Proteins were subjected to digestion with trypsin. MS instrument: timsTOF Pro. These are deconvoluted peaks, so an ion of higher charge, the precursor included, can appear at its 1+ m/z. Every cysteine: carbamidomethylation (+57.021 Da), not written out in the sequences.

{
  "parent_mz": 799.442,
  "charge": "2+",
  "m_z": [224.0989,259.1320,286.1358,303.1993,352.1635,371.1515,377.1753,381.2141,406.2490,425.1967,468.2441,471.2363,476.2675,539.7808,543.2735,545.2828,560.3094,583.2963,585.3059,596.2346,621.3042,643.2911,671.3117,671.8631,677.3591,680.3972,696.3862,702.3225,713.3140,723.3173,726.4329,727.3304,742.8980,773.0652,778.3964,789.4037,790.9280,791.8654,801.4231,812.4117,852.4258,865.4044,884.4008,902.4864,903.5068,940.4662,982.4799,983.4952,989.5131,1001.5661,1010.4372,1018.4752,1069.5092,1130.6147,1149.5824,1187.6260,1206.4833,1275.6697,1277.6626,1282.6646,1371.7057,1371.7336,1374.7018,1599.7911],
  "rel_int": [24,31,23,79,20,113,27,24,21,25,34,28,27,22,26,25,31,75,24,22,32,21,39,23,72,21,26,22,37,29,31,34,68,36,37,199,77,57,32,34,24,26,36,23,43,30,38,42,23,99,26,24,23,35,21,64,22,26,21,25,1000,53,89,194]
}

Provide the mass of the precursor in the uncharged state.
Neutral mass: 1596.869 Da; formula: (m/z − 1.00728) × 2.

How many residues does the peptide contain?
15 amino acid residues.

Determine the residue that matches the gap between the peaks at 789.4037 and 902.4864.
The difference is 113.0827, which corresponds to leucine or isoleucine (L/I), residue mass 113.0841.

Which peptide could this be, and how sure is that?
{"LLPSGEVLTQQEGVK": "99%"}

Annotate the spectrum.
1371.71 y13, 789.40 y7, 371.15 int(PSGE), 1001.57 y9, 303.20 y3, 790.93 precursor-NH3++, 677.36 y13-H2O++, 742.90 y14++, 1187.63 y11, 1130.61 y10, 560.31 y5, 696.39 b7, 543.27 y5-NH3, 585.31 y11-H2O++, 286.14 int(GEV), 902.49 y8, 1277.66 b12-H2O

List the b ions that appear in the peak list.
b7.

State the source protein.
Lamin tail domain-containing protein 2 (Lmntd2, Q0VET5), residues 575 to 589.